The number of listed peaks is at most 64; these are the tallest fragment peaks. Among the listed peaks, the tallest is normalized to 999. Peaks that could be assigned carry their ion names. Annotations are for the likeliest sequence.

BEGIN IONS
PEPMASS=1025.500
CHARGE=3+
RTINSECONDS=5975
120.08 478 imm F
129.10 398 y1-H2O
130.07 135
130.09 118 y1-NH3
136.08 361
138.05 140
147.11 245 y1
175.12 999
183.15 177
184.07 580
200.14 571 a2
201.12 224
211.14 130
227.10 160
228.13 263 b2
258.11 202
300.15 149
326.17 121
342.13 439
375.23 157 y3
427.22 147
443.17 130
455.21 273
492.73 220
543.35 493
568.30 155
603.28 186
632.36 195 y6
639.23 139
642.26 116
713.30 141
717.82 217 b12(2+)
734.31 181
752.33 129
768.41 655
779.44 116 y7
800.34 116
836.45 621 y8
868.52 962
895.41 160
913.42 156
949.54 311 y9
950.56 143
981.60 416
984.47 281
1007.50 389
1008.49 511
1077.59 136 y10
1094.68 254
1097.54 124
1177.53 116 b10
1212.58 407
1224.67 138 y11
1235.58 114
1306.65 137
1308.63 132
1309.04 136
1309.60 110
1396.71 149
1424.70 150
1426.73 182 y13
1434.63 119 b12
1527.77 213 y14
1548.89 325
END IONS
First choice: NLGTDLMREM[Oxidation]QEITSDFQIGFGSIVEK
Conf.: 60%
Not ruled out: NLGTDLM[Oxidation]REMQEITSDFQIGFGSIVEK (40%)
The site of the modification is ambiguous.
Protein: Integrin beta (LOC127368572, A0A8P4KA38); Residues: 168-194; Taxon: Dicentrarchus labrax; Precursor neutral mass: 3073.478 Da

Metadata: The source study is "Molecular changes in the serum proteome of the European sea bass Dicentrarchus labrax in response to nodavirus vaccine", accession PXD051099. The specimen is from Dicentrarchus labrax. Conditions of this sample: material: blood serum. Protease: trypsin. Mass spectrometer: Orbitrap Exploris 480.